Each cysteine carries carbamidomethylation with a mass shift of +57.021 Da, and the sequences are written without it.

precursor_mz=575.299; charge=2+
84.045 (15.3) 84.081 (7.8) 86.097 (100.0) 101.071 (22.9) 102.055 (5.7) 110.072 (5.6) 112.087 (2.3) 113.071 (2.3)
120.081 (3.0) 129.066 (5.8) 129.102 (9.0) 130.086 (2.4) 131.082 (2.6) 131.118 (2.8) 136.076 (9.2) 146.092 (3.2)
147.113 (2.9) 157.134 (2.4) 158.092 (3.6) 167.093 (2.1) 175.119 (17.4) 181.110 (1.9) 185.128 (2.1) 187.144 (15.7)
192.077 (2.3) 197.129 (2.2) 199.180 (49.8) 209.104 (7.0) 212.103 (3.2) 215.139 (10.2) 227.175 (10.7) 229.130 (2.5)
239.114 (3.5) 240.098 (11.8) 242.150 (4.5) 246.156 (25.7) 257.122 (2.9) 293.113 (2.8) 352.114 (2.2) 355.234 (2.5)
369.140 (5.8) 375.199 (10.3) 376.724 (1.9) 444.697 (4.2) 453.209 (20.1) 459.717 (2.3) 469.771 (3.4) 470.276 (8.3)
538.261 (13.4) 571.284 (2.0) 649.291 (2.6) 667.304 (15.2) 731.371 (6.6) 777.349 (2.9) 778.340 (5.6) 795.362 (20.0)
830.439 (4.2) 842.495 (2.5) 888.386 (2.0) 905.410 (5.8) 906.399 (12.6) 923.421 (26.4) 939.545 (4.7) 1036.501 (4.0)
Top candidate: IIQQEYEAR
Chance of being right: 99%
Lower-ranked matches: -
Elemental formula: C50H80N14O17; Theoretical neutral mass: 1148.5826 Da; Bond coverage: 8 of 8; Measured neutral mass: 1148.583 Da; Order not shown by the fragments: none
Fragment annotation:
m/z 84.045: immonium E-H2O
m/z 86.097: immonium L/I
m/z 101.071: immonium Q
m/z 102.055: immonium E
m/z 112.087: immonium R-NH3
m/z 136.076: immonium Y
m/z 158.092: y1-NH3
m/z 175.119: y1
m/z 199.180: a2
m/z 227.175: b2
m/z 229.130: y2-NH3
m/z 242.150: int(IQ)
m/z 246.156: y2
m/z 257.122: int(QQ)
m/z 293.113: int(EY)
m/z 355.234: b3
m/z 375.199: y3
m/z 453.209: y7-H2O^2
m/z 538.261: y4
m/z 649.291: y5-H2O
m/z 667.304: y5
m/z 777.349: y6-H2O
m/z 778.340: y6-NH3
m/z 795.362: y6
m/z 905.410: y7-H2O
m/z 906.399: y7-NH3
m/z 923.421: y7
m/z 1036.501: y8

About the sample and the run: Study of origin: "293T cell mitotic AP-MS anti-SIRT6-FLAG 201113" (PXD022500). The sample was taken from Homo sapiens. Paclitaxel-arrested 293T cells lysed, anti-FLAG immunoprecipitation, SDS-PAGE, in-gel tryptic digestion; nano-LC C18 120 min gradient, Q Exactive HF-X DDA, ion trap CID MS/MS; Sequest HT/Proteome Discoverer and SAINT scoring. Sample conditions: strain: HEK293T; material: cells; treatment: paclitaxel (mitotic arrest); time: mitosis; medium: DMEM with 10% fetal bovine serum; extract: anti-FLAG immunoprecipitation, in-gel digest. Proteins were cut into peptides with trypsin. These are HCD spectra.